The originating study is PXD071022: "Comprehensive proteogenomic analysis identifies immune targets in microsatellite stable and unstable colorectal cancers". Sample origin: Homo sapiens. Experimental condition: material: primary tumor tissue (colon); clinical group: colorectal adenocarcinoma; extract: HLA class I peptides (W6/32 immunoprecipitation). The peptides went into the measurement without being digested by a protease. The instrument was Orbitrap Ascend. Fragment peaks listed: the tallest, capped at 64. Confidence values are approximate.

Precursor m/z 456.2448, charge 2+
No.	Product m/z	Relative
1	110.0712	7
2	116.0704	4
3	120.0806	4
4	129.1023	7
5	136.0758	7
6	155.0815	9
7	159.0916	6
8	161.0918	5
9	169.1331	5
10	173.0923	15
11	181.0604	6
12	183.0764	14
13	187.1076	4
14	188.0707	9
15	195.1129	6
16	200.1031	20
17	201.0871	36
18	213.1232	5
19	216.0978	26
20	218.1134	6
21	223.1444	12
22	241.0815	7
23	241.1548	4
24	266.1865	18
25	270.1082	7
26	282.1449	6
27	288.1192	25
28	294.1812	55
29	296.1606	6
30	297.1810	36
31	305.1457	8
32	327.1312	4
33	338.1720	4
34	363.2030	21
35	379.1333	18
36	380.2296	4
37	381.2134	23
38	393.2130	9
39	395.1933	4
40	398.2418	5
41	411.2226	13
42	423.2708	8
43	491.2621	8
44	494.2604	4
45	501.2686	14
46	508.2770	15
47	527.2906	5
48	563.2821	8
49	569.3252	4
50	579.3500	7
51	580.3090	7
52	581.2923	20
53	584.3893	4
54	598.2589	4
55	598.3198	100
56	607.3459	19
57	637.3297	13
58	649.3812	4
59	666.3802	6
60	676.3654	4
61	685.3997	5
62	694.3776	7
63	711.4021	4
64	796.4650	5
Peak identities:
173.0923 → a2
183.0764 → b2-H2O
187.1076 → int VS
195.1129 → int PP
200.1031 → y2-H2O
201.0871 → b2
216.0978 → int SQ
218.1134 → y2
288.1192 → y3-NH3
294.1812 → int PPV
296.1606 → b3-H2O
305.1457 → y3
381.2134 → int PPVS
393.2130 → b4-H2O
411.2226 → b4
501.2686 → y5
508.2770 → b5
579.3500 → a6
580.3090 → y6-H2O
581.2923 → y6-NH3
598.3198 → y6
607.3459 → b6
666.3802 → a7
676.3654 → b7-H2O
694.3776 → b7
711.4021 → y7
Assignment: EALPPVSQA
Probability correct: 0.99
Modifications: none
Elemental formula: C40H66N10O14
Calculated monoisotopic mass: 910.4760 Da
Error: -1.0 ppm
Matched intensity: 61%
Cleavages seen: 6 of 8
Measured neutral mass: 910.475 Da
Order not fixed by the main ion series: E1-A2, Q8-A9